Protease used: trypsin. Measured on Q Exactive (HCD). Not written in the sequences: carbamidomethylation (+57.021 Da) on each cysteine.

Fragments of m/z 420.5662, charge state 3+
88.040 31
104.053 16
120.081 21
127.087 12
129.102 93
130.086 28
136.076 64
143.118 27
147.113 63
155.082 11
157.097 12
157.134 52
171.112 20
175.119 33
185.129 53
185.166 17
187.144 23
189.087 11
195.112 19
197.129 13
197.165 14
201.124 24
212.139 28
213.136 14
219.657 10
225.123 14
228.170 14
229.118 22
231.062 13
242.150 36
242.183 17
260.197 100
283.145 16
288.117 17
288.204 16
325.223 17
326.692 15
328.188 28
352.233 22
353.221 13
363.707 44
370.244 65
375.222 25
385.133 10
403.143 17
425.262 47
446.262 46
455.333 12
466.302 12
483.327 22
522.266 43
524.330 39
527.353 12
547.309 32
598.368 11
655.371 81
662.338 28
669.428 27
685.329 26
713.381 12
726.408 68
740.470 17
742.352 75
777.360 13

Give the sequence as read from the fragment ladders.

Precursor m/z 420.5662, charge 3+, neutral mass 1258.677 Da.

y series from the C-terminal end, starting value H2O + H+ (19.018):
y1 147.113: +128.095 = K
y2 260.197: +113.084 = L/I
y3 375.222: +115.025 = D
y4 446.262: +71.040 = A
y5 547.309: +101.047 = T
y6 662.338: +115.029 = a gap consistent with D
y7 777.360: +115.022 = D
Between the last y ion and the whole peptide (MH+): 482.32 = an unresolved gap

b series, read from the N-terminus, beginning at a proton (1.007):
b2 242.183: +241.176 = a gap (could be K + L/I, in either order)
b3 370.244: +128.061 = Q
b4 483.327: +113.083 = L/I
b6 713.381: +230.054 = a gap consistent with D + D

These steps get as far as [241.176]QLD[115.029]TADLK, leaving the gaps open. Each L may be isoleucine.

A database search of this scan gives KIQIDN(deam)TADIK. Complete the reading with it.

- KI: calculated 241.179, observed 241.176
- N(deam): calculated 115.027, observed 115.029
Calculated mass 1258.677 Da; observed 1258.677 Da.

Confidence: firm
Annotation:
- y1, 147.113
- y2, 260.197
- y3, 375.222
- y4, 446.262
- y5, 547.309
- y6, 662.338
- y7, 777.360
- b2, 242.183
- b3, 370.244
- b4, 483.327
- b6, 713.381
- y1-H2O, 129.102
- y1-NH3, 130.086
- b3-H2O, 352.233
- b3-NH3, 353.221
- b4-NH3, 466.302
- a4, 455.333
- internal-N(deam)TA, 288.117
- internal-DN(deam)TA, 403.143
- Imm-D, 88.040